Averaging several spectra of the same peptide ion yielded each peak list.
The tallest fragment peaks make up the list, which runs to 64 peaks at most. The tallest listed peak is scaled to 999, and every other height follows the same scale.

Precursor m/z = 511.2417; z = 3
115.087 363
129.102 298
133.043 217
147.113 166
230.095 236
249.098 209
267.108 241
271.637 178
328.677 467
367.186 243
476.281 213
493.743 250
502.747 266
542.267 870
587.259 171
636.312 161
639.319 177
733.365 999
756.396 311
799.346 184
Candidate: VGRNDPC(+57.02)PC(+57.02)GSGKK
Estimated confidence: 90%
Modifications: carbamidomethylation on C7 and carbamidomethylation on C9
Share of listed intensity explained: 62%
Organism: Escherichia coli
Stretches of unproven order: V1-D5, G10-K13
Ions assigned:
115.087 363 unassigned
129.102 298 a2
133.043 217 immonium C(cam)
147.113 166 y1
230.095 236 unassigned
249.098 209 unassigned
267.108 241 unassigned
271.637 178 b5++
328.677 467 unassigned
367.186 243 y7++
476.281 213 y5
493.743 250 unassigned
502.747 266 unassigned
542.267 870 b5
587.259 171 int PC(+57.02)GSGK
636.312 161 y6
639.319 177 b6
733.365 999 y7
756.396 311 unassigned
799.346 184 b7

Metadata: Derived from Escherichia coli. MS/MS fragmentation: HCD.